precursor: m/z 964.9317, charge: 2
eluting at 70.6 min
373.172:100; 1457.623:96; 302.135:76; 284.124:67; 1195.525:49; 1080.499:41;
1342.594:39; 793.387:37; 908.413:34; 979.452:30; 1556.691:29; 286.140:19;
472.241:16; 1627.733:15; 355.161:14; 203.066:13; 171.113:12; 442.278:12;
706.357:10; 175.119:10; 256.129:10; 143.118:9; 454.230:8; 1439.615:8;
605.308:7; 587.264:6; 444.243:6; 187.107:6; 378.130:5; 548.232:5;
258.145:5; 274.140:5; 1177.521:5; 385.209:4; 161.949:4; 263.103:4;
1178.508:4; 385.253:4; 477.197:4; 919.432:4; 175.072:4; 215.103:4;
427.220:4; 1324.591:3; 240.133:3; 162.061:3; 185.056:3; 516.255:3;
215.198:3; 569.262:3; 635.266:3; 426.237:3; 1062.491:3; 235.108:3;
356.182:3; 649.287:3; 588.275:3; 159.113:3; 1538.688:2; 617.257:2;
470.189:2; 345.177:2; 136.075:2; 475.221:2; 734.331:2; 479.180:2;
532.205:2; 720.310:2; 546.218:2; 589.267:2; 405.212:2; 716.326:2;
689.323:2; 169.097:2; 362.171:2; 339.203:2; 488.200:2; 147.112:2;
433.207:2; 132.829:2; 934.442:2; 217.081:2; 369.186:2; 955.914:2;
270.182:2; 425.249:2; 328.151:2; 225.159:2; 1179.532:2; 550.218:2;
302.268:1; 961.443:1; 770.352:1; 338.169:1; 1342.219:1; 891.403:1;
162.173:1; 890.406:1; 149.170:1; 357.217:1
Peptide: DSVAVDFDTADSTM[+31.9898]GPLR
Confidence: fairly high
Monoisotopic mass: 1927.8469 Da | Error: +1.0 ppm | Bond coverage: 15 of 17 | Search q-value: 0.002 | Species: Ectocarpus siliculosus | Observed mass: 1927.849 Da
What each peak is: 143.118 int VA-CO; 159.113 int SV-CO; 169.097 int SV-H2O; 171.113 int VA; 175.072 a2; 175.119 y1; 185.056 b2-H2O; 187.107 int SV; 203.066 b2; 215.103 int VD; 217.081 int DT; 235.108 int DF-CO; 240.133 int SVA-H2O; 258.145 int SVA; 263.103 int DF; 270.182 int VAV; 274.140 a3; 284.124 b3-H2O; 286.140 int AVD; 302.135 b3; 345.177 a4; 355.161 b4-H2O; 362.171 int VDF; 373.172 b4; 378.130 int DFD; 385.209 int VAVD; 385.253 y3; 425.249 y4-NH3; 433.207 int AVDF; 442.278 y4; 444.243 a5; 454.230 b5-H2O; 472.241 b5; 477.197 int VDFD; 479.180 int DFDT; 569.262 b6-H2O; 587.264 b6; 588.275 y5-NH3; 589.267 y11-H2O²⁺; 605.308 y5; 689.323 y6-NH3; 706.357 y6; 716.326 b7-H2O; 720.310 y13-H2O²⁺; 734.331 b7; 793.387 y7; 890.406 y8-H2O; 891.403 y8-H2O M+1; 908.413 y8; 961.443 y9-H2O; 979.452 y9; 1062.491 y10-H2O; 1080.499 y10; 1177.521 y11-H2O; 1178.508 y11-NH3; 1195.525 y11; 1324.591 y12-H2O; 1342.594 y12; 1439.615 y13-H2O; 1457.623 y13; 1538.688 y14-H2O; 1556.691 y14; 1627.733 y15

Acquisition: The material is from Ectocarpus siliculosus. Conditions of this sample: strain: Ec32; material: histones from isolated nuclei; extract: acid-extracted histones, SDS-PAGE gel band, protease digest. The proteins underwent trypsin digestion. Setup: Q Exactive HF-X, HCD.